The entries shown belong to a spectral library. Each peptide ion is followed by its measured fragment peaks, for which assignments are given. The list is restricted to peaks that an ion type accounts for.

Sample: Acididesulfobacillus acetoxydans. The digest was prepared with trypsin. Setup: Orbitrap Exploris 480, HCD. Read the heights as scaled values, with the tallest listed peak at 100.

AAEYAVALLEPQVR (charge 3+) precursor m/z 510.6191
102.056 → 14 (E immonium)
115.088 → 13 (a2)
136.077 → 7 (Y immonium)
143.082 → 10 (b2)
175.121 → 11 (y1)
226.119 → 6 (internal PQ)
250.155 → 18 (y4²⁺)
364.155 → 6 (internal AEY)
402.248 → 4 (y3)
435.185 → 5 (b4)
499.301 → 100 (y4)
506.226 → 8 (b5)
605.296 → 10 (b6)
610.342 → 6 (y5-H2O)
628.346 → 42 (y5)
676.336 → 15 (b7)
741.428 → 30 (y6)
854.521 → 9 (y7)
925.555 → 14 (y8)
Match probability: 0.99

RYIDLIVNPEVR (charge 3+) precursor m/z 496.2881
102.056 → 14 (E immonium)
136.076 → 50 (Y immonium)
175.120 → 20 (y1)
250.648 → 10 (y4²⁺)
274.190 → 17 (y2)
322.189 → 8 (b5-H2O²⁺)
483.256 → 8 (y4-NH3)
500.287 → 63 (y4)
534.298 → 6 (b9-NH3²⁺)
548.285 → 58 (b4)
597.301 → 8 (y5-NH3)
614.328 → 57 (y5)
661.370 → 100 (b5)
713.399 → 48 (y6)
746.456 → 12 (a6)
774.457 → 71 (b6)
873.530 → 10 (b7)
Match probability: 0.99

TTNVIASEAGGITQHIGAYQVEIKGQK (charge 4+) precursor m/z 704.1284
101.072 → 14 (Q immonium)
102.056 → 26 (E immonium)
110.072 → 19 (H immonium)
129.103 → 55 (y1-H2O)
130.086 → 16 (y1-NH3)
136.076 → 20 (Y immonium)
147.114 → 14 (y1)
157.134 → 26 (internal IA-CO)
159.077 → 14 (internal AS)
171.114 → 16 (internal GI)
175.108 → 26 (a2)
185.093 → 22 (b2-H2O)
185.130 → 31 (internal IA)
186.124 → 62 (internal KG)
189.088 → 16 (internal SE-CO)
203.104 → 43 (b2)
213.161 → 15 (internal VI)
214.118 → 35 (internal NV)
216.097 → 12 (internal TN)
217.083 → 19 (internal SE)
270.109 → 27 (internal ASE-H2O)
288.120 → 22 (internal ASE)
289.150 → 11 (a3)
299.137 → 28 (b3-H2O)
317.148 → 67 (b3)
327.204 → 17 (internal NVI)
332.195 → 26 (y3)
359.158 → 16 (internal ASEA)
388.223 → 37 (a4)
398.202 → 14 (b4-H2O)
416.215 → 53 (b4)
460.286 → 21 (y4)
529.299 → 25 (b5)
573.373 → 16 (y5)
666.697 → 11 (y19³⁺)
667.036 → 21 (y19³⁺ iso1)
702.419 → 29 (y6)
735.897 → 11 (y13²⁺)
738.719 → 11 (y21³⁺)
762.408 → 21 (y22³⁺)
791.417 → 17 (y14-NH3²⁺)
797.401 → 14 (b16²⁺)
799.932 → 11 (y14²⁺)
800.441 → 18 (y14²⁺ iso1)
801.479 → 21 (y7)
850.464 → 40 (y15²⁺)
906.997 → 15 (y16²⁺)
926.496 → 11 (y17-H2O²⁺)
933.974 → 18 (b19-H2O²⁺)
935.518 → 27 (y17²⁺)
955.027 → 13 (y18-H2O²⁺)
955.507 → 13 (y18-NH3²⁺)
964.028 → 100 (y18²⁺)
991.024 → 17 (y19-NH3²⁺)
999.547 → 95 (y19²⁺)
1064.062 → 22 (y20²⁺)
1107.590 → 62 (y21²⁺)
1143.113 → 44 (y22²⁺)
1199.650 → 15 (y23²⁺)
1220.667 → 36 (y11)
1333.737 → 18 (y12)
Match probability: 0.99

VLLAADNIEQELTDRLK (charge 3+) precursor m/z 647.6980
101.072 → 6 (Q immonium)
102.056 → 11 (E immonium)
129.103 → 67 (y1-H2O)
147.114 → 14 (y1)
157.135 → 13 (internal LA-CO)
185.130 → 14 (internal LA)
185.166 → 95 (a2)
199.182 → 12 (internal LL-CO)
213.161 → 68 (b2)
227.178 → 8 (internal LL)
228.135 → 5 (internal NI)
260.199 → 6 (y2)
326.245 → 8 (b3)
416.300 → 16 (y3)
485.236 → 10 (internal NIEQ)
632.378 → 19 (y5)
679.871 → 18 (y11²⁺)
737.390 → 24 (y12²⁺)
745.454 → 13 (y6)
772.903 → 52 (y13²⁺)
808.423 → 83 (y14²⁺)
855.952 → 9 (y15-H2O²⁺)
864.965 → 100 (y15²⁺)
874.496 → 16 (y7)
921.508 → 19 (y16²⁺)
1002.568 → 28 (y8)
1113.589 → 9 (y9-H2O)
1131.607 → 45 (y9)
1244.695 → 10 (y10)
1358.734 → 5 (y11)
Match probability: 0.99

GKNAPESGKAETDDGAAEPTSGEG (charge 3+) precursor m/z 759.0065
102.056 → 32 (E immonium)
145.062 → 13 (internal SG)
171.114 → 11 (internal PT-CO)
181.098 → 9 (internal PT-H2O)
186.125 → 17 (b2)
187.072 → 77 (y2-H2O)
199.109 → 15 (internal PT)
201.089 → 6 (internal AE)
205.083 → 12 (y2)
209.094 → 3 (internal PE-H2O)
227.105 → 4 (internal PE)
244.094 → 9 (y3-H2O)
246.110 → 4 (internal TSG)
256.095 → 3 (internal ESG-H2O)
262.105 → 11 (y3)
268.131 → 16 (internal PTS-H2O)
274.105 → 20 (internal ESG)
286.141 → 5 (internal PTS)
300.169 → 5 (b3)
331.128 → 6 (y4-H2O)
343.161 → 4 (internal PTSG)
349.137 → 15 (y4)
354.179 → 9 (b4-NH3)
371.206 → 27 (b4)
375.154 → 3 (internal TSGE)
450.187 → 4 (y5)
472.206 → 27 (internal PTSGE)
499.254 → 4 (internal PESGK)
529.227 → 9 (y6-H2O)
547.239 → 67 (y6)
597.304 → 8 (b6)
643.309 → 6 (b13²⁺)
676.284 → 3 (y7)
684.335 → 4 (b7)
700.818 → 6 (b14²⁺)
729.336 → 7 (b15²⁺)
755.848 → 8 (b16-H2O²⁺)
764.852 → 26 (b16²⁺)
791.363 → 6 (b17-H2O²⁺)
791.865 → 8 (b17-NH3²⁺)
800.371 → 41 (b17²⁺)
855.887 → 15 (b18-H2O²⁺)
856.387 → 17 (b18-NH3²⁺)
864.894 → 100 (b18²⁺)
869.452 → 3 (b9)
913.416 → 3 (b19²⁺)
913.918 → 4 (b19²⁺ iso1)
954.932 → 6 (b20-H2O²⁺)
963.941 → 8 (b20²⁺)
998.460 → 5 (b21-H2O²⁺)
1007.464 → 5 (b21²⁺)
1026.968 → 3 (b22-H2O²⁺)
1027.462 → 5 (b22-NH3²⁺)
1045.457 → 3 (y22²⁺)
1069.537 → 6 (b11)
1285.604 → 4 (b13)
1400.640 → 3 (b14)
1528.695 → 3 (b16)
Match probability: 0.99